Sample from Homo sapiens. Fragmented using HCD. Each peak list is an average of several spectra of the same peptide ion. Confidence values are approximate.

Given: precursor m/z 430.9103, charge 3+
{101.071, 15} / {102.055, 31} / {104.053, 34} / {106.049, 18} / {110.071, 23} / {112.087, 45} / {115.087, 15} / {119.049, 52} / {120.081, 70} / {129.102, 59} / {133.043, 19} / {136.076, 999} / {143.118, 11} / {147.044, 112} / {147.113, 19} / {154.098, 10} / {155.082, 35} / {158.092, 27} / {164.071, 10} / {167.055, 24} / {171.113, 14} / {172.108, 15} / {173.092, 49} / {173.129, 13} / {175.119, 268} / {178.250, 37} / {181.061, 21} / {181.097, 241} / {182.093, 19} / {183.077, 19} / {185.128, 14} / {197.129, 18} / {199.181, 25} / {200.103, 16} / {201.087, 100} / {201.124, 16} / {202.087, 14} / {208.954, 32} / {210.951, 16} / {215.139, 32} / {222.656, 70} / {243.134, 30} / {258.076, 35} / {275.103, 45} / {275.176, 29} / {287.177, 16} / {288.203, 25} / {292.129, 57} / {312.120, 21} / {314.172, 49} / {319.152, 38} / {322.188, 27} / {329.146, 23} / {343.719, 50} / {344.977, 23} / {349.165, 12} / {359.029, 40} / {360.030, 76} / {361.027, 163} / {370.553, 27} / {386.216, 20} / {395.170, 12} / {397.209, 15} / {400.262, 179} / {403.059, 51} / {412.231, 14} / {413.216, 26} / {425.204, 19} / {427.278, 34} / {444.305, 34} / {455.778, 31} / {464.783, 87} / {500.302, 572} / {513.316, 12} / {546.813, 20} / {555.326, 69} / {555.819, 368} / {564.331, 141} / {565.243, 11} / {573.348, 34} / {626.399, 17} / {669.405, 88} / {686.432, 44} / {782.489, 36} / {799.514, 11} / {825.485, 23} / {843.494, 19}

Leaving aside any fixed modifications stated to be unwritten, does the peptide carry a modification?
No, there is none to report.

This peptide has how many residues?
The peptide is 10 residues long.

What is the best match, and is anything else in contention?
YQAEIIELRR, high, 99%

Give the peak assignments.
* 101.071 = Imm-Q
* 102.055 = Imm-E
* 112.087 = Imm-R-NH3
* 136.076 = Imm-Y
* 158.092 = y1-NH3
* 172.108 = internal-QA-CO
* 173.092 = internal-AE-CO
* 175.119 = y1
* 183.077 = internal-AE-H2O
* 200.103 = internal-QA
* 201.087 = internal-AE
* 202.087 = internal-AE 13C
* 215.139 = internal-EI-CO
* 222.656 = y3^2+
* 243.134 = internal-EI
* 275.103 = b2-NH3
* 287.177 = y4^2+
* 292.129 = b2
* 314.172 = internal-AEI
* 329.146 = internal-QAE
* 343.719 = y5^2+
* 400.262 = y6^2+
* 427.278 = y3-NH3
* 444.305 = y3
* 455.778 = y7-H2O^2+
* 464.783 = y7^2+
* 500.302 = y8^2+
* 555.819 = y9-NH3^2+
* 564.331 = y9^2+
* 573.348 = y4
* 669.405 = y5-NH3
* 686.432 = y5
* 782.489 = y6-NH3
* 799.514 = y6

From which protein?
Keratin, type I cuticular Ha1 (KRT31, Q15323), residues 268 to 277 (not unique: other genes encoding it, 2).

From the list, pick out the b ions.
b2.

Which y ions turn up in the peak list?
y1, y3, y4, y5, y6, y7, y8 and y9.

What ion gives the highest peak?
m/z 136.076 is Imm-Y: the immonium ion of tyrosine.